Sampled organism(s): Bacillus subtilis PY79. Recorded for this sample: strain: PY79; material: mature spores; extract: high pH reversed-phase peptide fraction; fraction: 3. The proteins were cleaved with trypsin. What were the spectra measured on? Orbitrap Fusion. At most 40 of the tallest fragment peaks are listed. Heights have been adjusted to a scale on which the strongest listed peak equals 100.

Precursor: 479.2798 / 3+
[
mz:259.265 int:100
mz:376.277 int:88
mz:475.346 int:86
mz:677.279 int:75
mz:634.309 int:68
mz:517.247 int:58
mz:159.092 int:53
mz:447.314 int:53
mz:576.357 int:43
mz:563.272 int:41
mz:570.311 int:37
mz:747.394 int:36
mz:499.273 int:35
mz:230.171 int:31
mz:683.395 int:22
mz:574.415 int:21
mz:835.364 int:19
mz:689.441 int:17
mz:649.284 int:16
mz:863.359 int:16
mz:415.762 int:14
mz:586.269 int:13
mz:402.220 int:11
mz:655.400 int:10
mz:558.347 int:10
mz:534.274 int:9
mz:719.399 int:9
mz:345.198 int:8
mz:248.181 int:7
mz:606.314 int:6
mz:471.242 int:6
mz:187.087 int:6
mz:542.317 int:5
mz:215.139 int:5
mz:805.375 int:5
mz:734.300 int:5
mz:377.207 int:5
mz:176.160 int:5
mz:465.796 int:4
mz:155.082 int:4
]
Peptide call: [TMT6plex]-M[Oxidation]ADAILEAK[TMT6plex] (confidence 99%)
Modifications: a TMT 6/10/11-plex tag on the N-terminus, oxidation on M1 and a TMT 6/10/11-plex tag on K9 | Elemental formula: C57[13C]8H112N12[15N]2O19S | Backbone bonds with an ion: 7 of 8 | Protein: Small ribosomal subunit protein uS2 (rpsB, P21464) | Neutral mass: 1434.818 Da
Matched peaks: y1 (376.277) | y2 (447.314) | y3 (576.357) | y4 (689.441) | b1 (377.207) | b3 (563.272) | b4 (634.309) | b5 (747.394) | y3-H2O (558.347) | b3-CH4SO (499.273) | b4-CH4SO (570.311) | b5-CH4SO (683.395) | a4 (606.314) | a5 (719.399) | tag ion (230.171)